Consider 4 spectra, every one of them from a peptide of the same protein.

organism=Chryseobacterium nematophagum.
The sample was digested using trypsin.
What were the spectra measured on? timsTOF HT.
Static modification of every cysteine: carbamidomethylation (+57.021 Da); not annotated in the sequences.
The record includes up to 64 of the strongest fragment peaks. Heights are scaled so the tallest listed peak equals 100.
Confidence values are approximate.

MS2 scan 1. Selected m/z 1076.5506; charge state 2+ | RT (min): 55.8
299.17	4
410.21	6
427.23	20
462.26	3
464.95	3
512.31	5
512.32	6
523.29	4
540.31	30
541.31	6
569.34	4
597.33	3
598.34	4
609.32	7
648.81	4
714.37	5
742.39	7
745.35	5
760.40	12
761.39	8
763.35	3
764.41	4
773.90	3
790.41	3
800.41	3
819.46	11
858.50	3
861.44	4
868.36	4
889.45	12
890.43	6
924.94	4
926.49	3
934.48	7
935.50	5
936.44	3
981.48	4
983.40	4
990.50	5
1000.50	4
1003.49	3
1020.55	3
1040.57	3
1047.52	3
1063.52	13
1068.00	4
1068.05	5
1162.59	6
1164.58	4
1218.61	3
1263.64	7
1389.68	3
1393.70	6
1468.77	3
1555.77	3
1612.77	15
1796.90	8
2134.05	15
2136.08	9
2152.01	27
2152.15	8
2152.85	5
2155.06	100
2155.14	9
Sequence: GGLQALGYETVEDPIFDTVK
Estimated confidence: 99%
Assignments: 540.31: b6, 427.23: b5, 1612.77: y14, 1063.52: y9, 760.40: b8, 889.45: b9, 819.46: y7, 1796.90: y16, 934.48: y8, 742.39: b8-H2O, 1263.64: y11, 609.32: y5, 1162.59: y10, 890.43: y16-NH3²⁺, 410.21: b5-NH3, 1068.05: precursor-NH3²⁺, 990.50: b10, 299.17: int GLQ, 523.29: b6-NH3, 569.34: a7, 597.33: b7, 462.26: y4, 1555.77: y13, 1218.61: b12

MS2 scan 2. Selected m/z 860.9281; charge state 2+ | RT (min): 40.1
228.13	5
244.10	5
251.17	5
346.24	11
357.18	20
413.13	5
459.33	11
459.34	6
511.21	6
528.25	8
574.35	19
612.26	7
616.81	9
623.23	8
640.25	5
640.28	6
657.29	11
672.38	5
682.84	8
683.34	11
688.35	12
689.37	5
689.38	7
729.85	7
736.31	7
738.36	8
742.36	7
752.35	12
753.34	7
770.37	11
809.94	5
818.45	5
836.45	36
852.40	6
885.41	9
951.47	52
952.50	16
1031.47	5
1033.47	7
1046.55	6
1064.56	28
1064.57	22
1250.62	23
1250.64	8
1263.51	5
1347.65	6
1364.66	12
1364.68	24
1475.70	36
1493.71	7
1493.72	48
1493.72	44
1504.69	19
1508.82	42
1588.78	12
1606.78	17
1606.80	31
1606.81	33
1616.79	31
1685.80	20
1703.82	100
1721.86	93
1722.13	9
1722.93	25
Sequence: NLENGEIDFDDLKAK
Estimated confidence: 99%
Assignments: 951.47: y8, 1493.72: y13, 1475.70: y13-H2O, 836.45: y7, 1606.80: y14, 1250.62: y11, 1064.57: y9, 357.18: b3, 574.35: y5, 752.35: b13²⁺, 1588.78: y14-H2O, 1364.66: y12, 657.29: b6, 459.33: y4, 770.37: b7, 346.24: y3, 683.34: y12²⁺+i, 616.81: y11-H2O²⁺, 885.41: b8, 738.36: y13-H2O²⁺, 682.84: y12²⁺, 528.25: b5, 689.38: y6, 753.34: b7-NH3, 1347.65: y12-NH3, 511.21: b5-NH3, 1046.55: y9-H2O, 852.40: precursor-NH3²⁺, 640.25: b6-NH3, 818.45: y7-H2O, 228.13: b2

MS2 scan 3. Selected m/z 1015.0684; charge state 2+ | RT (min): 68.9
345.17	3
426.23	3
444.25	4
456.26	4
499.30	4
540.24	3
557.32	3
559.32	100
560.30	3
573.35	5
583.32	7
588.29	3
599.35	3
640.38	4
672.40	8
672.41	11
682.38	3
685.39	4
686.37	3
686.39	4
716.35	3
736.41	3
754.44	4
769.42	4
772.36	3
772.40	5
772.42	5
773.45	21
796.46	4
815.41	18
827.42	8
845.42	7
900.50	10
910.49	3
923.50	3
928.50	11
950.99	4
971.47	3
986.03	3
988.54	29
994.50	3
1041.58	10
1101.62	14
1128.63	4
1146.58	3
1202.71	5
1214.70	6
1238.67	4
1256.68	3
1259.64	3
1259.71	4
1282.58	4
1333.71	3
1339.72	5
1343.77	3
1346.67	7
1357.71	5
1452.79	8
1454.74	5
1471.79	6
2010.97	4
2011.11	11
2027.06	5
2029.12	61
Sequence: IGVSSIEELLSQTIPSSIR
Estimated confidence: 99%
Assignments: 559.32: y5, 2029.12: precursor, 988.54: y9, 773.45: y7, 815.41: b8, 1101.62: y10, 928.50: b9, 672.41: y6, 900.50: a9, 1041.58: b10, 1452.79: b14-H2O, 1214.70: y11, 1339.72: b13-H2O, 1357.71: b13, 1128.63: b11, 444.25: b5, 1238.67: b12-H2O, 426.23: b5-H2O, 910.49: b9-H2O, 1343.77: y12, 557.32: b6, 686.37: b7, 599.35: y11-NH3²⁺, 1256.68: b12
Probable co-eluting peptide: SVTLGNLSSATTYYVWIR/2 at m/z 1016.03, with 573.35: y4, 736.41: y5, 772.42: b8, 1259.64: y10, 1346.67: y11

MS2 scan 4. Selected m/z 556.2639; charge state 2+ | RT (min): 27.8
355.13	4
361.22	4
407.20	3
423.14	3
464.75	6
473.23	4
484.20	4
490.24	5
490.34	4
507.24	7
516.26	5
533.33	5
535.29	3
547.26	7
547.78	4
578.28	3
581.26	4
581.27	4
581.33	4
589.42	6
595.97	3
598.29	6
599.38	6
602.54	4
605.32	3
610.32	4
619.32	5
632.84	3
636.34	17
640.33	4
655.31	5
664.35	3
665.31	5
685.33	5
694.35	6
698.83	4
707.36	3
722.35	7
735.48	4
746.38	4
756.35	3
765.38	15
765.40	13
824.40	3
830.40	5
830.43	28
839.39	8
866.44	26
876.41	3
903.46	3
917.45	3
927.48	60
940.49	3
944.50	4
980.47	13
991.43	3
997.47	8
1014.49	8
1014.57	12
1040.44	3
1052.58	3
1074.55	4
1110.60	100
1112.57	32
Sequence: MNTEQFVSR
Estimated confidence: 99%
Assignments: 866.44: y7, 636.34: y5, 765.38: y6, 980.47: y8, 547.26: precursor-H2O²⁺, 619.32: y5-NH3, 361.22: y3

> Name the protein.
glycine dehydrogenase (aminomethyl-transferring) (gcvP, A0A3M7TGG4).

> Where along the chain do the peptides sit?
MNTEQFVSR (1-9), IGVSSIEELLSQTIPSSIR (25-43), GGLQALGYETVEDPIFDTVK (369-388), NLENGEIDFDDLKAK (618-632).

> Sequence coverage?
7% (63 of 952 residues).